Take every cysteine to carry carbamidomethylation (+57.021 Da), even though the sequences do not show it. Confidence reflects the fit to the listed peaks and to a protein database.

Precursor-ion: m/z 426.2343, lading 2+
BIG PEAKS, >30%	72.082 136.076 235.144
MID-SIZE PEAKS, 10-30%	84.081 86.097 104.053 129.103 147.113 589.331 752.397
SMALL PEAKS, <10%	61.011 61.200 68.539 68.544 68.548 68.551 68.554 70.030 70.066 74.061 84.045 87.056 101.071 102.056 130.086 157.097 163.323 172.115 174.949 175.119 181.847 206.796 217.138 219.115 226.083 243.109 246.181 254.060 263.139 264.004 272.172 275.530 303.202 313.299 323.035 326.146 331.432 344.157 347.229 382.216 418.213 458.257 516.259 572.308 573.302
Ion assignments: y1 +K = 147.113; y2 +V = 246.181; y3 +T = 347.229; y5 +NQ = 589.331; y6 +Y = 752.397; b2 +VY = 263.139; y1-H2O = 129.103; y1-NH3 = 130.086; y4-NH3 = 458.257; y5-NH3 = 572.308; a2 = 235.144; internal-NQ = 243.109; internal-NQT-H2O = 326.146; internal-NQT = 344.157; imm V = 72.082; imm T = 74.061; imm Q-NH3 = 84.045; imm K-NH3 = 84.081; imm N = 87.056; imm Q = 101.071; imm Y = 136.076
Ranked matches: {"VYNQTVK": "99%"}
Mass error: -1.0 ppm | Backbone bonds with an ion: 5 of 6 | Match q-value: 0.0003 | Source protein: Leucine--tRNA ligase (leuS, P67512) | Organism: Staphylococcus aureus | Observed mass: 850.454 Da

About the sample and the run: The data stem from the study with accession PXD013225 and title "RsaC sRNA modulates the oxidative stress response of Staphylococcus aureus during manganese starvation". Organism of origin: Staphylococcus aureus. Digestion was done with trypsin.